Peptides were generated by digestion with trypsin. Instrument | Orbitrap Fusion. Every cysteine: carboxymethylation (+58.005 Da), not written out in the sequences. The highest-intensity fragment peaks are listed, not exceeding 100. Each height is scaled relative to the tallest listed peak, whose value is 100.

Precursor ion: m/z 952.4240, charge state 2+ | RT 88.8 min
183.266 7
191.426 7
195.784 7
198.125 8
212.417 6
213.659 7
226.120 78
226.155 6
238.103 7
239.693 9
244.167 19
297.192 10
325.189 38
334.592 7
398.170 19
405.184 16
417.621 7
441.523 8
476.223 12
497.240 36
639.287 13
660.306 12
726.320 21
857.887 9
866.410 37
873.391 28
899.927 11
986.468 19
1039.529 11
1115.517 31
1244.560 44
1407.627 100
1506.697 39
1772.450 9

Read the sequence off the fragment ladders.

The neutral mass of the precursor (m/z 952.4240, 2+) is 1902.833 Da.

y-ion series, C-terminus onward, starting at 19.018 (water plus a proton):
y2 244.167: +225.149 = a gap consistent with K + P
y3 405.184: +161.017 = C(+58.01)
y4 476.223: +71.039 = A
y5 639.287: +163.064 = Y
y6 726.320: +87.033 = S
y7 873.391: +147.071 = F
y8 986.468: +113.077 = L/I
y9 1115.517: +129.049 = E
y10 1244.560: +129.043 = E
y11 1407.627: +163.067 = Y
y12 1506.697: +99.070 = V
Beyond the last y ion, up to the whole peptide (MH+): 397.14 = residues left unassigned

We read the b series from the N-terminus, starting from a proton (1.007):
b(n) 398.170: +397.163 = residues left unassigned
b(n) 497.240: +99.070 = V
b(n) 660.306: +163.066 = Y

Sequence with mass gaps: [397.163 Da]VYEELFSYAC[225.149 Da]. Leu and Ile weigh the same, so both are written L.

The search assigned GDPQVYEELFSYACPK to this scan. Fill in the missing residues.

397.163 Da is GDPQ, whose residues add up to 397.160.
225.149 Da is PK, whose residues add up to 225.148.
Peptide mass: 1902.835 Da (calculated).

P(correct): 0.99
Fragment assignments: y11 = 1407.627; int PQ = 226.120; y10 = 1244.560; y12 = 1506.697; int PQV = 325.189; y14^2 = 866.410; b5 = 497.240; y9 = 1115.517; y7 = 873.391; y6 = 726.320; b4 = 398.170; y2 = 244.167; y8 = 986.468; y3 = 405.184; y5 = 639.287; y4 = 476.223; b6 = 660.306; y14-NH3^2 = 857.887; int PQ-CO = 198.125